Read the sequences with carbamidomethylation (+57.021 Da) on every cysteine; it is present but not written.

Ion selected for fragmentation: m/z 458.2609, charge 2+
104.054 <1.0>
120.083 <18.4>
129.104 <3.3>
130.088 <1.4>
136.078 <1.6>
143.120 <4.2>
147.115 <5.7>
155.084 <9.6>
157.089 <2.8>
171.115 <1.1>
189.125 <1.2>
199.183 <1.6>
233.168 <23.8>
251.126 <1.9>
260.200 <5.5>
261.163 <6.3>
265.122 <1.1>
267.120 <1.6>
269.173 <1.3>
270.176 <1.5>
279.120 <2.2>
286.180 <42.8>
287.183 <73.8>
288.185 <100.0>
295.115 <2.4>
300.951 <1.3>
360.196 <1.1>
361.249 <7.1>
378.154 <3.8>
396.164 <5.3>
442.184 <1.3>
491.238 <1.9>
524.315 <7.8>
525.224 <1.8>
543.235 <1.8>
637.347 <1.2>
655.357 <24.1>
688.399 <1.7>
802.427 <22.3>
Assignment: IFMYTLK (firm)
Formula: C45H70N8O10S
Calculated monoisotopic mass: 914.4936 Da
Mass error: +14.9 ppm
Explained intensity: 36%
Bonds covered: 6 of 6
Order not shown by the fragments: none
Matched peaks: 104.054 (imm M), 120.083 (imm F), 129.104 (y1-H2O), 130.088 (y1-NH3), 136.078 (imm Y), 147.115 (y1), 233.168 (a2), 260.200 (y2), 261.163 (b2), 361.249 (y3), 378.154 (internal-MYT-H2O), 396.164 (internal-MYT), 442.184 (internal-FMY), 524.315 (y4), 543.235 (internal-FMYT), 637.347 (y5-H2O), 655.357 (y5), 802.427 (y6)

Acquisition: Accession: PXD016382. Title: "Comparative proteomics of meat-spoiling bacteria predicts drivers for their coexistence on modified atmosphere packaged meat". Sample details: material: bacterial cells; medium: meat simulation medium; time: exponential growth phase. Proteins were proteolysed with trypsin. The peptide ions were fragmented by HCD; the mass spectrometer was Q Exactive HF-X.